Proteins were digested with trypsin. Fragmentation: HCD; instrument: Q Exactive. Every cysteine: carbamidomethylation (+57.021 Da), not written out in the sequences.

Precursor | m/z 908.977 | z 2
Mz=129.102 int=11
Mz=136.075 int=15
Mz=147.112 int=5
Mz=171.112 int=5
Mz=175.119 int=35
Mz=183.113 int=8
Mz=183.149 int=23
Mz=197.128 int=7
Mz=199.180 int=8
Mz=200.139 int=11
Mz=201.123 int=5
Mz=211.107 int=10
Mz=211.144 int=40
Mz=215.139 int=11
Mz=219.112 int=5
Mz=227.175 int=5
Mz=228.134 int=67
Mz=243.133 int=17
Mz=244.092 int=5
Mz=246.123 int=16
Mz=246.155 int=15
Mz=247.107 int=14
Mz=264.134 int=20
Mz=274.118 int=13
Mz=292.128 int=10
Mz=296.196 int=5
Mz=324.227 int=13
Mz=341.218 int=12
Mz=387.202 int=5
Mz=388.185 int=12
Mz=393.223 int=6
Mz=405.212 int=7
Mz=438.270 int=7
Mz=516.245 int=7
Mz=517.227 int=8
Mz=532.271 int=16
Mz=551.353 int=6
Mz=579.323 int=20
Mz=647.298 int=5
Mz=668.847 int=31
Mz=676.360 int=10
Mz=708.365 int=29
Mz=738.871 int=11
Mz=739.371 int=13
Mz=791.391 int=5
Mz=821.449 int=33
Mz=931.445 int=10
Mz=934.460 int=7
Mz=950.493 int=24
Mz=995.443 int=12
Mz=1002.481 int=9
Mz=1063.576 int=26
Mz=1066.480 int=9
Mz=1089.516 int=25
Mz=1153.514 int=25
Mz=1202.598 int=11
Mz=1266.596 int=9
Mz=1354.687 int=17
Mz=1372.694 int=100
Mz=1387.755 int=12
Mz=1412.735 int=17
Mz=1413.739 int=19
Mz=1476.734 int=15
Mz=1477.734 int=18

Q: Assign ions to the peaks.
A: [(175.119, "y1"), (246.155, "y2"), (676.360, "y6"), (791.391, "y7"), (995.443, "y9"), (1066.480, "y10"), (1153.514, "y11"), (1266.596, "y12"), (1476.734, "y14"), (738.871, "y14^2"), (228.134, "b2"), (341.218, "b3"), (438.270, "b4"), (551.353, "b5"), (931.445, "y9-64"), (1002.481, "y10-64"), (1089.516, "y11-64"), (1202.598, "y12-64"), (1412.735, "y14-64"), (211.107, "b2-17"), (200.139, "a2"), (324.227, "IPI internal"), (739.371, "y14^2 M+1"), (1413.739, "y14-64 M+1"), (1477.734, "y14 M+1")]

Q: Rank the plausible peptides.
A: {"LNIPIISAGM(+15.99)DTVTEAR": 0.99}

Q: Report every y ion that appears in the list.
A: y1, y2, y6, y7, y9, y10, y11, y12 and y14.

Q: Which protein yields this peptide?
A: Inosine-5'-monophosphate dehydrogenase (guaB, F4LRW9, Tepidanaerobacter acetatoxydans), residues 40 to 56.

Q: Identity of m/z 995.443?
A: Ion y9 is the peak at m/z 995.443: the last 9 residues (GMDTVTEAR), charge 1+.